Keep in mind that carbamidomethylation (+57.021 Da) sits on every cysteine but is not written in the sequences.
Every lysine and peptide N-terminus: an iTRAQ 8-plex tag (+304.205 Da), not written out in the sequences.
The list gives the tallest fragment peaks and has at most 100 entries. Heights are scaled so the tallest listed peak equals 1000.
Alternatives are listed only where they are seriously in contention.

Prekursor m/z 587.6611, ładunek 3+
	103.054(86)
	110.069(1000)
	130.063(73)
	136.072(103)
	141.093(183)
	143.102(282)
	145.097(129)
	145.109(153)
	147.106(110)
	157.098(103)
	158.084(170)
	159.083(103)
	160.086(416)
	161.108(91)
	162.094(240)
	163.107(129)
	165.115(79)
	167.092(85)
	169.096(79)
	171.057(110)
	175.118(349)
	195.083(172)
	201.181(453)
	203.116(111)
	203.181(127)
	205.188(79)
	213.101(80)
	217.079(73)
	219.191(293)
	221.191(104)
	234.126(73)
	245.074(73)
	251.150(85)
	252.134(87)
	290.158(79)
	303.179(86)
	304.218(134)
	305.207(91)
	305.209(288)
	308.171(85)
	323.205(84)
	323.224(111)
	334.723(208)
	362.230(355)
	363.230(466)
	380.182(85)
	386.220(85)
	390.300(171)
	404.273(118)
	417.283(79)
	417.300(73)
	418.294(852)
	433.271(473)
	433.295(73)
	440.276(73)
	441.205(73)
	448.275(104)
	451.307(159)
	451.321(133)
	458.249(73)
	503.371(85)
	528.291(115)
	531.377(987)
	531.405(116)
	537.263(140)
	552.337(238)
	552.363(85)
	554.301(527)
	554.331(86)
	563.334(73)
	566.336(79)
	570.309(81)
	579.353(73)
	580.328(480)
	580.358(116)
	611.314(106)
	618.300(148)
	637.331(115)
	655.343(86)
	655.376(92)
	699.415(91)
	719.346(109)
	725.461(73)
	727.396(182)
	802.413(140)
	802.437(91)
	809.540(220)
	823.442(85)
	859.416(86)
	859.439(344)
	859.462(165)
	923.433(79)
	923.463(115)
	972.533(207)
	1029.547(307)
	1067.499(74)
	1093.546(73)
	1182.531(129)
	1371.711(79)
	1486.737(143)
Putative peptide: ILHGLGFTPAM[+15.9949]QR
Reliability: 99%
Runners-up: none found
Modified residues: oxidation on M11
Theoretical neutral mass: 1759.9710 Da
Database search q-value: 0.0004
Protein match: ATP-binding cassette sub-family F member 2 (Abcf2, Q99LE6)
Position in protein: 216-228
Taxon: Mus musculus
Annotated peaks: 110.069 [H immonium] | 175.118 [y1] | 303.179 [y2] | 305.209 [intact tag] | 308.171 [int. LHG] | 334.723 [b3^2] | 363.230 [b4^2] | 390.300 [a1] | 418.294 [b1] | 531.377 [b2] | 554.301 [y5-CH4SO] | 563.334 [b8-H2O^2] | 618.300 [y5] | 719.346 [y6] | 725.461 [b4] | 802.413 [y7-CH4SO] | 859.439 [y8-CH4SO] | 923.433 [y8] | 1029.547 [y10-CH4SO] | 1093.546 [y10]

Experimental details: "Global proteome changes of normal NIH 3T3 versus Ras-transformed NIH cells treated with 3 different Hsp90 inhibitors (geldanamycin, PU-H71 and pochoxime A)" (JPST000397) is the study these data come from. Sample: Mus musculus. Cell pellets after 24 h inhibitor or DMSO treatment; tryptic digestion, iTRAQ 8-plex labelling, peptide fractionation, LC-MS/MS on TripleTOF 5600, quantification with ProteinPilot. Sample conditions: material: cultured fibroblast cells; time: 24 h treatment; medium: DMEM with 10% fetal bovine serum; mixed in run: normal NIH-3T3 and Ras-transformed NIH-3T3 cells treated with vehicle (DMSO), geldanamycin, PU-H71 or pochoxime A. Proteolysis was carried out with trypsin. Mass spectrometer: TripleTOF 5600.